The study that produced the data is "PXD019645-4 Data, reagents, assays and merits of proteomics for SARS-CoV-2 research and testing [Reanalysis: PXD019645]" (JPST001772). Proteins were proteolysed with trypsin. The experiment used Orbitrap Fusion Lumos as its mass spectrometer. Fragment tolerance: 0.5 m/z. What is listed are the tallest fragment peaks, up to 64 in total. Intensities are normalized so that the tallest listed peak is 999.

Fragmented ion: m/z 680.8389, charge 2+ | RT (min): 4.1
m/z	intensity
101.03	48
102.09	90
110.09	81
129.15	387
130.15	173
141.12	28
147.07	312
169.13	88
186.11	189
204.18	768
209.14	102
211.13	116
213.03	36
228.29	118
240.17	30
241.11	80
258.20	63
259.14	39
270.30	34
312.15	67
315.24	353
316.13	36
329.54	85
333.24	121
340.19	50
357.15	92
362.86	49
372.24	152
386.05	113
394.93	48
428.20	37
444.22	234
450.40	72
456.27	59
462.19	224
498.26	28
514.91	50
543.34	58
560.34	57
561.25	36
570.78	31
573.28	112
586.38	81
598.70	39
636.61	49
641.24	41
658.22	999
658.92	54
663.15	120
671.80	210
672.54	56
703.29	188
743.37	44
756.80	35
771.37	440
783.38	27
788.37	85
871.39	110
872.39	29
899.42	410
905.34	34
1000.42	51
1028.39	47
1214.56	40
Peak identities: y1 (147.07), y2 (204.18), y3 (333.24), y4 (462.19), y6 (703.29), y8 (905.34), b2 (228.29), b3 (357.15), b4 (456.27), b5 (543.34), b6 (658.22), b6^2+ (329.54), b7 (771.37), b8 (899.42), b9 (1028.39), b11 (1214.56), y1-18 (129.15), y2-18 (186.11), y5-17 (573.28), b2-17 (211.13), b3-17 (340.19), b6-17 (641.24), a4 (428.20), a7 (743.37), a8 (871.39), a9 (1000.42), y4-18 or y8-18^2+ (444.22), precursor-18^2+ (671.80)
Top hit: AREVSDLQEEGK
Match probability: 99%
Monoisotopic mass: 1359.6630 Da; Explained intensity: 69%; Bond coverage: 10 of 11; Order taken from the database: A1-R2